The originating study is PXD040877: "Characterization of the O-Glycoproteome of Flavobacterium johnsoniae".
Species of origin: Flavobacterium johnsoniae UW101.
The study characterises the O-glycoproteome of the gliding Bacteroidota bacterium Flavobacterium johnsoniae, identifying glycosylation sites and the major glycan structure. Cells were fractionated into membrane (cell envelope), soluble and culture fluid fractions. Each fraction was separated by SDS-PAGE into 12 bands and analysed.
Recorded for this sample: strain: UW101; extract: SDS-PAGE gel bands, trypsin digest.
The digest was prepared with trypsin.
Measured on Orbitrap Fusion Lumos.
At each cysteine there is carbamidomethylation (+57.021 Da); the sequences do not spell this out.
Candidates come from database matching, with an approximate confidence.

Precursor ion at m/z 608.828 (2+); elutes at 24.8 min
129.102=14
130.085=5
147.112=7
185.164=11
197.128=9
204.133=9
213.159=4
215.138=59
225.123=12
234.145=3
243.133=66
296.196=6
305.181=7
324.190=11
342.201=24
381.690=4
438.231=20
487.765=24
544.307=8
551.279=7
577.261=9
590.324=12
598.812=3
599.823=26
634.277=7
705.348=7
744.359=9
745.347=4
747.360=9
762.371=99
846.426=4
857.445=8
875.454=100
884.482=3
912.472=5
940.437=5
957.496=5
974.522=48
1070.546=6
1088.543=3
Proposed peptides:
1. ELVIGDRQ(deam)TGK | almost certain, 99%
Modifications: deamidation on Q8
Elemental formula: C51H89N15O19
Intensity explained: 90%
Cleavages seen: 9 of 10
Source protein: ATP synthase subunit alpha (atpA, A5FL34)
Taxon: Flavobacterium johnsoniae
Precursor neutral mass: 1215.641 Da
Explained peaks:
129.102=14 = y1-H2O
130.085=5 = y1-NH3
147.112=7 = y1
185.164=11 = int LV-CO
197.128=9 = ?
204.133=9 = y2
213.159=4 = int LV
215.138=59 = a2
225.123=12 = b2-H2O
234.145=3 = ?
243.133=66 = b2
296.196=6 = ?
305.181=7 = y3
324.190=11 = b3-H2O
342.201=24 = b3
381.690=4 = y7^2+
438.231=20 = y8^2+
487.765=24 = y9^2+
544.307=8 = y10^2+
551.279=7 = ?
577.261=9 = ?
590.324=12 = y5
598.812=3 = ?
599.823=26 = precursor-H2O^2+
634.277=7 = ?
705.348=7 = y6
744.359=9 = y7-H2O
745.347=4 = y7-NH3
747.360=9 = ?
762.371=99 = y7
846.426=4 = ?
857.445=8 = y8-H2O
875.454=100 = y8
884.482=3 = a8
912.472=5 = b8
940.437=5 = ?
957.496=5 = y9-NH3
974.522=48 = y9
1070.546=6 = b10
1088.543=3 = ?